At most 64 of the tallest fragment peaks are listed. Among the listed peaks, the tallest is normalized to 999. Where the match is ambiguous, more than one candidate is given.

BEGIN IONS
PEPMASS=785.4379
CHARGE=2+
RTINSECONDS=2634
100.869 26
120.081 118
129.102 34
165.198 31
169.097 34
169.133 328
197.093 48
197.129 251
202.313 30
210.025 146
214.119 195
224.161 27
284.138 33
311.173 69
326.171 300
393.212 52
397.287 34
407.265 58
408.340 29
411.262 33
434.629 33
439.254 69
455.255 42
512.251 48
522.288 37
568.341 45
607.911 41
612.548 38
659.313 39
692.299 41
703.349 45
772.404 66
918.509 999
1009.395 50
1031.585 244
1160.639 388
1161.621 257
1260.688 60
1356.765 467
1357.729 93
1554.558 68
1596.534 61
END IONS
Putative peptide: VNPVELPWLDFLK, secure
Modifications: none | Precursor mass error: +0.6 ppm | Explained intensity: 75% | Cleavages seen: 7 of 12 | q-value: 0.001 | Source protein: NADbinding domain 4 domain containing protein (ACA1_115880, L8H4L6) | Species: Acanthamoeba castellanii | Observed mass: 1568.861 Da | Peptide ends: one end was not made by the enzyme | Order not fixed by the main ion series: V1-N2, P7-L9, F11-K13
Identified fragments:
imm(F): 120.081
y1-H2O: 129.102
PV-CO internal: 169.133
b2-NH3: 197.093
PV internal: 197.129
b2: 214.119
PW internal: 284.138
b3: 311.173
PVE internal: 326.171
b4-NH3: 393.212
y3: 407.265
PVEL internal: 439.254
PWLD internal: 512.251
y4: 522.288
PWLDFL internal: 772.404
y7: 918.509
y8: 1031.585
y9: 1160.639
y11: 1356.765

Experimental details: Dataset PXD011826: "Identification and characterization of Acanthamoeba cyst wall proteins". Biological source: Acanthamoeba castellanii str. Neff. Proteomic identification of cyst wall proteins of Acanthamoeba castellanii from purified mature cyst walls. Biological replicates were digested in solution or in gel with trypsin or chymotrypsin and analysed by LC-MS/MS to identify lectin families. Sample details: strain: Neff; material: purified mature cyst walls. Digestion enzyme: trypsin.